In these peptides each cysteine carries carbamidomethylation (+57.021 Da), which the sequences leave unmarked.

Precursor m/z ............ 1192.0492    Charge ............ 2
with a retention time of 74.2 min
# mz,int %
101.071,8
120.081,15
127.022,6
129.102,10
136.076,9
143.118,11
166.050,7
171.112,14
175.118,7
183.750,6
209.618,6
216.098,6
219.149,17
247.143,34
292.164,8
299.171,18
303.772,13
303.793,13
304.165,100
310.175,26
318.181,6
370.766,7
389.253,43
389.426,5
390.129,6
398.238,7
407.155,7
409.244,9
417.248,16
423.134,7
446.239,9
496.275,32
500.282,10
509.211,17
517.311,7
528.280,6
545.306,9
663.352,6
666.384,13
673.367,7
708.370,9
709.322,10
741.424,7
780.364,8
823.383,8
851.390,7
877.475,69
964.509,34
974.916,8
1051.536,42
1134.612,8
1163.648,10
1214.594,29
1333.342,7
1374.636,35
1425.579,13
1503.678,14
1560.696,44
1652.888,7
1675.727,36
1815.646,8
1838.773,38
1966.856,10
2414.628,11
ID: VFGIQYDGECYSSPNGLSVYK (99%)
Mods: only the fixed ones
Elemental formula: C107H155N25O35S
Error: +0.0 ppm
Explained intensity: 77%
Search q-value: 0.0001
Protein match: Uncharacterized protein LOC116302554 (LOC116302554, A0A6P8IME2)
Measured neutral mass: 2382.084 Da
Stretches of unproven order: V1-F2, P14-N15, G16-L17, Y20-K21
Assigned peaks:
| m/z | ion |
|---|---|
| 101.071 | immonium Q |
| 120.081 | immonium F |
| 129.102 | y1-H2O+ |
| 136.076 | immonium Y |
| 143.118 | GI-CO internal |
| 171.112 | GI internal |
| 219.149 | a2+ |
| 247.143 | b2+ |
| 292.164 | y2-H2O+ |
| 299.171 | GIQ internal |
| 304.165 | b3+ |
| 310.175 | y2+ |
| 318.181 | FGI internal |
| 389.253 | a4+ |
| 407.155 | QYD internal |
| 409.244 | y3+ |
| 417.248 | b4+ |
| 446.239 | FGIQ internal |
| 496.275 | y4+ |
| 517.311 | a5+ |
| 528.280 | b5-NH3+ |
| 545.306 | b5+ |
| 666.384 | y6+ |
| 708.370 | b6+ |
| 877.475 | y8+ |
| 964.509 | y9+ |
| 974.916 | y17-H2O++ |
| 1051.536 | y10+ |
| 1214.594 | y11+ |
| 1374.636 | y12+ |
| 1503.678 | y13+ |
| 1560.696 | y14+ |
| 1675.727 | y15+ |
| 1838.773 | y16+ |
| 1966.856 | y17+ |

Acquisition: Material from Actinia fragacea was analysed. The sample: material: nematocysts; extract: SDT buffer protein extract, trypsin digest. Peptides were produced with trypsin as the protease. MS instrument: Q Exactive HF.